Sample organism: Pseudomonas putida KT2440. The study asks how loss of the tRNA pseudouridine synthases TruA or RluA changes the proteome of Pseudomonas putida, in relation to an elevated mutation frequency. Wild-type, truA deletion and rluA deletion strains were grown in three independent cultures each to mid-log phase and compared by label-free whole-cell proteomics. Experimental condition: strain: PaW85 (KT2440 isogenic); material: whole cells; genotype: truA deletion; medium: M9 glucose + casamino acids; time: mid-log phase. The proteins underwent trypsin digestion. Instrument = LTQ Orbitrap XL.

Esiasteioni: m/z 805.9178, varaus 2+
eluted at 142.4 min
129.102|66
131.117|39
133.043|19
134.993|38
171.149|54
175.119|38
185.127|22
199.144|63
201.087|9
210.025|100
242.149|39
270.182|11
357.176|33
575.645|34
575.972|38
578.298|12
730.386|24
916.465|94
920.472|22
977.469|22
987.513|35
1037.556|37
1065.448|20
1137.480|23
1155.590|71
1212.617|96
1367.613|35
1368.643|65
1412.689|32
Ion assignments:
| m/z | ion |
|---|---|
| 171.15 | a2 |
| 175.12 | y1 |
| 199.14 | b2 |
| 201.09 | AE internal |
| 242.15 | LQ internal |
| 270.18 | b3 |
| 357.18 | NEL internal |
| 578.30 | y10++ |
| 730.39 | y6 |
| 916.47 | y7 |
| 987.51 | y8 |
| 1155.59 | y10 |
| 1212.62 | y11 |
| 1412.69 | y13 |
Ranking:
* VVAEGPAAWNELQAR, 0.99
Formula: C71H111N21O22; Precursor error: -0.1 ppm; Share of listed intensity explained: 51%; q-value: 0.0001; Source protein: Phosphate transport system permease protein PstA (PP_5327, Q88C56); Residues: 154-168; Order taken from the database: P6-A7, N10-A14